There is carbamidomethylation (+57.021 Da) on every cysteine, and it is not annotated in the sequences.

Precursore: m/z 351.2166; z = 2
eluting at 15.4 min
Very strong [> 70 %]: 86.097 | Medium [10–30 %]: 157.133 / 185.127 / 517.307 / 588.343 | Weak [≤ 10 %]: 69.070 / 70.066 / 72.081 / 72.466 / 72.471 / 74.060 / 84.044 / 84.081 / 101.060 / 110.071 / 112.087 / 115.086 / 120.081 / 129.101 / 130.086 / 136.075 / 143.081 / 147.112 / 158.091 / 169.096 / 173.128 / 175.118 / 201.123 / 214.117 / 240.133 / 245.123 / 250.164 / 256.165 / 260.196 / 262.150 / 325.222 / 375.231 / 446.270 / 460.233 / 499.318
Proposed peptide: IAAALSR
Posterior probability: 99%
Calculated mass: 700.4232 Da
Matched intensity: 74%
Cleavages seen: 6 of 6
Source protein: Lipoprotein (NITMOv2_3025, A0A0K2GEQ2)
Protein's organism: Nitrospira moscoviensis
Neutral mass: 700.419 Da
Residues the ladder does not order: none
Fragment annotation: 86.097 immonium L/I | 112.087 immonium R-17 | 115.086 int AA-28 | 143.081 int AA | 157.133 a2 | 158.091 y1-17 | 173.128 int LS-28 | 175.118 y1 | 185.127 b2 | 201.123 int LS | 214.117 int AAA | 245.123 y2-17 | 256.165 b3 | 262.150 y2 | 375.231 y3 | 446.270 y4 | 517.307 y5 | 588.343 y6

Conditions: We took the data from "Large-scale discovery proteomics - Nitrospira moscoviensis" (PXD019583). The sample analysed here came from Nitrospira moscoviensis. Sample details: run type: fraction series; strain: M-1; genome: NZ_CP011801.1; material: cells; medium: NOB mineral salts medium with nitrite; setting: membrane bioreactor, steady state; extract: soluble protein fraction, high pH reversed-phase fractionated; fraction: high pH fraction 4. Peptides were generated by digestion with trypsin. Run on Q Exactive.